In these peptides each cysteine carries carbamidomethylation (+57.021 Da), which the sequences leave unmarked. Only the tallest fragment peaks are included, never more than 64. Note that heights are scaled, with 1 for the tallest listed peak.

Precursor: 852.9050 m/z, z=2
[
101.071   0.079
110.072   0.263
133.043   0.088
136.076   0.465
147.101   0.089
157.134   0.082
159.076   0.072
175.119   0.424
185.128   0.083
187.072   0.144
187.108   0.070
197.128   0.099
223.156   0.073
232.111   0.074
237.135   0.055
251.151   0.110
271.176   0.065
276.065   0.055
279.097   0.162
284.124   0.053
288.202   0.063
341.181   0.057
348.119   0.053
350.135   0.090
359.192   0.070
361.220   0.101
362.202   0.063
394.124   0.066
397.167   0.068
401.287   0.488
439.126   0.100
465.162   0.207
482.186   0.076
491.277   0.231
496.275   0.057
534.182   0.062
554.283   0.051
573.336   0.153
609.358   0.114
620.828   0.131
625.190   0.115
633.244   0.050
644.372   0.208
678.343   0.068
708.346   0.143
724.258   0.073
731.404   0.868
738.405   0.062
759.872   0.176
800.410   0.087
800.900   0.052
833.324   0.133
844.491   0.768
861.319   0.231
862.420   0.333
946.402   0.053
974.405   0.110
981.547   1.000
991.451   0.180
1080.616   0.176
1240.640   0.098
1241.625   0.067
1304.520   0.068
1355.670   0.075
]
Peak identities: 110.07 (immonium H) | 133.04 (immonium C(cam)) | 136.08 (immonium Y) | 159.08 (a(2)) | 175.12 (y(1)) | 187.07 (b(2)) | 223.16 (internal HL-CO) | 237.14 (internal VH) | 251.15 (internal HL) | 271.18 (y(2)-NH3) | 276.07 (internal DC) | 279.10 (internal DY) | 288.20 (y(2)) | 350.14 (b(3)) | 394.12 (internal DYD) | 397.17 (internal CVH) | 401.29 (y(3)) | 439.13 (internal YDC) | 465.16 (b(4)) | 491.28 (y(9)++) | 573.34 (y(5)) | 620.83 (y(11)++) | 625.19 (b(5)) | 644.37 (y(6)) | 678.34 (y(12)++) | 724.26 (b(6)) | 731.40 (y(7)) | 759.87 (y(13)++) | 833.32 (a(7)) | 844.49 (y(8)) | 861.32 (b(7)) | 946.40 (a(8)) | 974.41 (b(8)) | 981.55 (y(9)) | 1080.62 (y(10)) | 1240.64 (y(11)) | 1304.52 (b(12)) | 1355.67 (y(12))
Top hit: ADYDCVHLSAGDLLR
Conf.: high, 99%
Next best: none found
Modified residues: only the fixed ones
Elemental formula: C72H113N21O25S
Monoisotopic mass: 1703.7937 Da
Mass error: +1.0 ppm
Cleavages seen: 12 of 14
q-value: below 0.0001

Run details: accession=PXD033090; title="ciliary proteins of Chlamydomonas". Biological source: Chlamydomonas reinhardtii. The sample: strain: 21gr (CC-1690, mt+); genotype: wild type; material: cilia. enzyme=trypsin. Precursors were fragmented using HCD; instrument: Q Exactive HF.